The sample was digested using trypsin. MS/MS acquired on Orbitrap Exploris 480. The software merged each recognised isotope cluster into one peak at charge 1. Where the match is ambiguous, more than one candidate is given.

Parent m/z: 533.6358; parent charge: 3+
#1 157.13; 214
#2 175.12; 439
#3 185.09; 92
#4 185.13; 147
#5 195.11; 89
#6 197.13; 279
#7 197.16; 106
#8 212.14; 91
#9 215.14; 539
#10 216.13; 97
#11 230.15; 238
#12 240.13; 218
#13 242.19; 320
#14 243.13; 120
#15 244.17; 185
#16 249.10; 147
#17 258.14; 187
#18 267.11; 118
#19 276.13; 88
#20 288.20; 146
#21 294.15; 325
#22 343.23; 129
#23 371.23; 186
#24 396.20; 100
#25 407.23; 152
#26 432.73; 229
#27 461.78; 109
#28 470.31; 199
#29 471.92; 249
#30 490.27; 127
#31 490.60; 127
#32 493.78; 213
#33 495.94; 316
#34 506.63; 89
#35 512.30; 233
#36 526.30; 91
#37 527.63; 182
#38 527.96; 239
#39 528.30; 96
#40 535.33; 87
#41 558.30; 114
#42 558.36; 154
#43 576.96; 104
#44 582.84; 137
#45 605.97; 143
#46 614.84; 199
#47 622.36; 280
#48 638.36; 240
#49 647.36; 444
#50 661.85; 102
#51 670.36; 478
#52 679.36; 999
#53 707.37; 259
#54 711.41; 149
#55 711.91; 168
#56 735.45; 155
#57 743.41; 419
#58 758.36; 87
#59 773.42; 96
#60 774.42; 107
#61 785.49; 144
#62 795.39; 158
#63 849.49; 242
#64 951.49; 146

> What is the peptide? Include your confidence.
LKEIEHNLSKIM[Oxidation]K
Conf.: secure
Other possibilities: nothing close

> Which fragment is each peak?
y2 294.15, y3 407.23, y4 535.33, y5 622.36, y6 735.45, y7 849.49, y8++ 493.78, y9++ 558.30, y10++ 614.84, y11++ 679.36, y12++ 743.41, y12+++ 495.94, b2 242.19, b3 371.23, b7++ 432.73, y2-CH4SO 230.15, y5-CH4SO 558.36, y7-CH4SO 785.49, y8-CH4SO++ 461.78, y9-CH4SO++ 526.30, y10-CH4SO++ 582.84, y11-CH4SO++ 647.36, y11-H2O++ 670.36, y12-CH4SO++ 711.41, a3 343.23, precursor-CH4SO+++ 512.30, precursor-H2O+++ 527.63, precursor-NH3+++ 527.96, y12-CH4SO++ isotope 711.91